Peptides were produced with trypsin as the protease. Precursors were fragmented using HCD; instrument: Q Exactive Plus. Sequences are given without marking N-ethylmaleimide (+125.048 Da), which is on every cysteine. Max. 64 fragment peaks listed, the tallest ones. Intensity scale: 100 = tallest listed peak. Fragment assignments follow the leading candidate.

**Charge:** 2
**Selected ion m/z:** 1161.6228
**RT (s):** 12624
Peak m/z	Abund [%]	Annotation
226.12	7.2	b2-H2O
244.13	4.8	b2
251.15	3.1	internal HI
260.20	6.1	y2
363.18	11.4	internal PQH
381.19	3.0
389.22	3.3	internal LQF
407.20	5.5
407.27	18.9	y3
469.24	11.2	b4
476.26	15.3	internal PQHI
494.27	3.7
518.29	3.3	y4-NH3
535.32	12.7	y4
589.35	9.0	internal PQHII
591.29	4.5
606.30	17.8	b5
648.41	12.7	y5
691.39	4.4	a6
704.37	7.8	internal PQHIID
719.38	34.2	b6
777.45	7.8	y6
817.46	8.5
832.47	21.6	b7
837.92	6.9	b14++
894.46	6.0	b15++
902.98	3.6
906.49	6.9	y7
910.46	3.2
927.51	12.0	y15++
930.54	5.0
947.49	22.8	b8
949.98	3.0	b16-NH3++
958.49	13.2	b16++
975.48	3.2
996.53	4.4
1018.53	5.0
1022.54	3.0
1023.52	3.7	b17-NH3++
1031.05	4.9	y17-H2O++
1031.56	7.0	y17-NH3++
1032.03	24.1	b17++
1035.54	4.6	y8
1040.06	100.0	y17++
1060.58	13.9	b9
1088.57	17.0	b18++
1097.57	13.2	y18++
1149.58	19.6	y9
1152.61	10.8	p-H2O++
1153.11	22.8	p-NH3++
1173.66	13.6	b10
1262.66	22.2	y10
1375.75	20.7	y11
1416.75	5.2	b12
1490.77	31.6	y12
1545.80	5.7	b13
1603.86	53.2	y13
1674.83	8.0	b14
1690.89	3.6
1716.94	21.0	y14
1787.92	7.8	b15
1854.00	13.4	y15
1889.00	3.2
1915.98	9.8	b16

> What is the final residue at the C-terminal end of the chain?
Lysine (K).

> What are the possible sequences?
KDPQHIIDIINEEELQFLK
Certainty: 0.99

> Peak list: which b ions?
b2, b4, b5, b6, b7, b8, b9, b10, b12, b13, b14, b15, b16, b17 and b18.

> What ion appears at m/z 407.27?
The ion observed at m/z 407.27 is y3. It represents the last 3 residues (FLK), charge 1+.

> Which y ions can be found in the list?
y2, y3, y4, y5, y6, y7, y8, y9, y10, y11, y12, y13, y14, y15, y17 and y18.

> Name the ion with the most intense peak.
The peak at m/z 1040.06 comes from y17++, that is, the last 17 residues (PQHIIDIINEEELQFLK), charge 2+.